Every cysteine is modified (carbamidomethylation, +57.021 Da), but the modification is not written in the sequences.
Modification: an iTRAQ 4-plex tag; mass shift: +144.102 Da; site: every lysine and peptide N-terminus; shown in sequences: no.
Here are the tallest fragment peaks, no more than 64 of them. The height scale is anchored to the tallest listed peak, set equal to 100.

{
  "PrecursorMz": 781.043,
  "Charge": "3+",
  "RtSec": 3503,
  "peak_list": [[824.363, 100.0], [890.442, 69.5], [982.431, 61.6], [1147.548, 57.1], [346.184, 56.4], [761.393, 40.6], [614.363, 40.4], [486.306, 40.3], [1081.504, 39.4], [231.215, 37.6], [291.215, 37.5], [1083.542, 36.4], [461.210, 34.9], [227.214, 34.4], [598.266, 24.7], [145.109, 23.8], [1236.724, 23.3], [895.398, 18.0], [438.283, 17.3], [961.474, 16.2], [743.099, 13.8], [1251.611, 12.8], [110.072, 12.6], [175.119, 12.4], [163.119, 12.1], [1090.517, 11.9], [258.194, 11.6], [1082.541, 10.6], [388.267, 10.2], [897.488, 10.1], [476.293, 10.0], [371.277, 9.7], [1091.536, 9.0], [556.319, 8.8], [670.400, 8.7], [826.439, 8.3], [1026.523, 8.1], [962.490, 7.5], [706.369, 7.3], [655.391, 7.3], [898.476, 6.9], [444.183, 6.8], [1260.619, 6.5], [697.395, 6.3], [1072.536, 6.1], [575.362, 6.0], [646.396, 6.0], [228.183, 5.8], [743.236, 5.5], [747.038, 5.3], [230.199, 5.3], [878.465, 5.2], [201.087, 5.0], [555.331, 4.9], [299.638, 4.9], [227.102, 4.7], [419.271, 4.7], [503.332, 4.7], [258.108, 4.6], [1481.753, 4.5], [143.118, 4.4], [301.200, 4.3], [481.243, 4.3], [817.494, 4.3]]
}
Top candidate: LIDQM[Oxidation]EAEGIVSAPEHN[Deamidated]GNR (near certain)
Formula: C94[13C]3H157N28[15N]O36S
Monoisotopic mass: 2340.1138 Da
Intensity explained: 69%
Bonds covered: 17 of 19
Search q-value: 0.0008
Peak identities: 110.072 imm. H, 145.109 whole tag, 175.119 y1+, 201.087 int EA, 227.102 int PE, 230.199 a1+, 258.108 int AEG, 258.194 b1+, 299.638 y5++, 346.184 y3+, 371.277 b2+, 444.183 y4-NH3+, 461.210 y4+, 486.306 b3+, 598.266 y5+, 614.363 b4+, 697.395 b5-CH4SO+, 761.393 b5+, 824.363 y7+, 826.439 b6-CH4SO+, 890.442 b6+, 895.398 y8+, 961.474 b7+, 982.431 y9+, 1026.523 b8-CH4SO+, 1081.504 y10+, 1083.542 b9-CH4SO+, 1090.517 b8+, 1147.548 b9+, 1251.611 y12+, 1260.619 b10+

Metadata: This sample is of Neisseria gonorrhoeae origin. Sample conditions: material: cells; medium: GC agar; time: 20 h growth; extract: whole-cell lysate, tryptic peptides; itraq channels: reference strain ATCC 49226 (114) and three cephalosporin-resistant clinical isolates (115, 116, 117). For digestion, trypsin was used. Acquisition was done on Q Exactive.